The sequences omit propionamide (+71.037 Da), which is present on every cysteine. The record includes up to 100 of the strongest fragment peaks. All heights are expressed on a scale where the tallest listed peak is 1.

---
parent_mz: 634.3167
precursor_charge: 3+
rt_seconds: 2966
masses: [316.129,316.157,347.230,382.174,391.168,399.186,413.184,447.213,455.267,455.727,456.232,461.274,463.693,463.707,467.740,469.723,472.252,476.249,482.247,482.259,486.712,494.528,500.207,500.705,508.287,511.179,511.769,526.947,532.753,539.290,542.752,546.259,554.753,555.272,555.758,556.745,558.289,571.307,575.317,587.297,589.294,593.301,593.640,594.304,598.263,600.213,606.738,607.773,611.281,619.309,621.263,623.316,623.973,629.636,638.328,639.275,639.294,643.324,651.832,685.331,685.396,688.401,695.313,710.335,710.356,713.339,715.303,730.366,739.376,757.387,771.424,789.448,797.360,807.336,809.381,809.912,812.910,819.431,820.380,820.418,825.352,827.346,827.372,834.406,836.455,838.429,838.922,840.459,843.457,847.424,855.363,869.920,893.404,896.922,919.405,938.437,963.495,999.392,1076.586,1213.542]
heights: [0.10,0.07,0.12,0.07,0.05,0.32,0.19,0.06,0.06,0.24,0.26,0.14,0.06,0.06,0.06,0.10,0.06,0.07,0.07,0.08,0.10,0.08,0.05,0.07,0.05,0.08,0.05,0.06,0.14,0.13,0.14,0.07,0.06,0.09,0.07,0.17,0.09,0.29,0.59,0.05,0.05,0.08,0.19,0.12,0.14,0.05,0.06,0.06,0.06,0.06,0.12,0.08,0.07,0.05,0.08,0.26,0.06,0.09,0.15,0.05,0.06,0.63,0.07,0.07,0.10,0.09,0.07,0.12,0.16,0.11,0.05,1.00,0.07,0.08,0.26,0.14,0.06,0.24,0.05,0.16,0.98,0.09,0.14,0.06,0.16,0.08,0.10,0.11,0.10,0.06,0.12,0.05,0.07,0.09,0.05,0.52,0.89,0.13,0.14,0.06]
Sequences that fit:
1) KDHEEWICTINNISK - 99%
Modified residues: only the fixed ones; Error: +7.0 ppm; Backbone bonds with an ion: 9 of 14; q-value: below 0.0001; Source protein: DCC-interacting protein 13-alpha (APPL1, Q9UKG1); Taxon: Homo sapiens
Explained peaks: 316.129 -> int EW | 347.230 -> y3 | 413.184 -> b6²⁺ | 461.274 -> y4 | 469.723 -> b7²⁺ | 482.247 -> y8²⁺ | 511.179 -> int DHEE | 556.745 -> b8²⁺ | 558.289 -> y5-NH3 | 575.317 -> y5 | 598.263 -> b9-H2O²⁺ | 611.281 -> a5 | 621.263 -> b5-H2O | 623.316 -> y10-NH3²⁺ | 639.275 -> b5 | 688.401 -> y6 | 789.448 -> y7 | 797.360 -> a6 | 807.336 -> b6-H2O | 825.352 -> b6 | 834.406 -> b13²⁺ | 938.437 -> b7 | 963.495 -> y8 | 1076.586 -> y9 | 1213.542 -> b9

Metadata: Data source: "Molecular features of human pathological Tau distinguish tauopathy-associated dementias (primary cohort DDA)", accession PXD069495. The sample analysed here came from Homo sapiens. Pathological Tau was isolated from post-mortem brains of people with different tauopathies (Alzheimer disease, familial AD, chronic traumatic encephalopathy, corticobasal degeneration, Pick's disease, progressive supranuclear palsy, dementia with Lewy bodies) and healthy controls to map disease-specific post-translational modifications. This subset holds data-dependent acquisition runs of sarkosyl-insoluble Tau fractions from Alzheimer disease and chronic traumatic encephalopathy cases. Sample conditions: material: cerebral cortex; clinical group: Alzheimer disease; extract: sarkosyl-insoluble fraction. Proteins were subjected to digestion with trypsin. Data were collected on timsTOF Pro.